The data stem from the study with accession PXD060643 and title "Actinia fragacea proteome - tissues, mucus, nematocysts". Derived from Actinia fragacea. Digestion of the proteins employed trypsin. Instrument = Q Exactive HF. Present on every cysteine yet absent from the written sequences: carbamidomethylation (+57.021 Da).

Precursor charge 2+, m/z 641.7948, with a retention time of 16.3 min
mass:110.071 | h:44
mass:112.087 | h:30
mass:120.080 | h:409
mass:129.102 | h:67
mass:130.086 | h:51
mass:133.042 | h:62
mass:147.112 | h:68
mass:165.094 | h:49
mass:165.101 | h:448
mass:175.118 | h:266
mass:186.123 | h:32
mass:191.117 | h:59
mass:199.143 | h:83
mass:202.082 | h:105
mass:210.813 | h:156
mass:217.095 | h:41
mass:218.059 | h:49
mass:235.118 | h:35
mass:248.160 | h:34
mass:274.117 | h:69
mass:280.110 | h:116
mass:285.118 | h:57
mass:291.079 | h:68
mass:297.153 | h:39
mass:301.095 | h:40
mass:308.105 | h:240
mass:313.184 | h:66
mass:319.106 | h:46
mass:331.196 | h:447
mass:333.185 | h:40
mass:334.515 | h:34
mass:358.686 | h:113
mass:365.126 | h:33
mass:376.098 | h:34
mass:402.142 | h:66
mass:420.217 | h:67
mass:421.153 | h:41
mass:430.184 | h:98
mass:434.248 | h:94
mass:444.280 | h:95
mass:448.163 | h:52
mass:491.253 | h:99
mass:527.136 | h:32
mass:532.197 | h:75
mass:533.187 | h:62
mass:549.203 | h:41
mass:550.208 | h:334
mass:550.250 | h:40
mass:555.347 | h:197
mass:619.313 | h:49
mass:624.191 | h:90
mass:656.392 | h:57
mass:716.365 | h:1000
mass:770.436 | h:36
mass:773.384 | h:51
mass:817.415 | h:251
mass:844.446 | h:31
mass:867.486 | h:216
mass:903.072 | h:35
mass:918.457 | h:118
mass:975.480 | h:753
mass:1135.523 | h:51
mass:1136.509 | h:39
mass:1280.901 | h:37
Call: FCGTTPQASTGR (99%)
Modified residues: only the fixed ones
Precursor mass error: -1.7 ppm
Intensity explained: 50%
Bonds covered: 9 of 11
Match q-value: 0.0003
Measured neutral mass: 1281.575 Da
Order taken from the database: F1-C2, T10-G11
Matched peaks: imm(R-NH3) = 112.087; imm(F) = 120.080; imm(C(cam)) = 133.042; y1 = 175.118; internal CG = 218.059; a2 = 280.110; internal PQA = 297.153; internal CGT-H2O = 301.095; b2 = 308.105; internal CGT = 319.106; y3 = 333.185; y7++ = 358.686; b3 = 365.126; y4 = 420.217; b4-H2O = 448.163; y5 = 491.253; y6 = 619.313; y7 = 716.365; y8 = 817.415; y9 = 918.457; y10 = 975.480
Further peaks fit a co-eluting peptide: NSTNPNTPPITK (2+, m/z 642.33): y1 = 147.112; b2 = 202.082; y2 = 248.160; y5 = 555.347; y6 = 656.392; y7 = 770.436; y8 = 867.486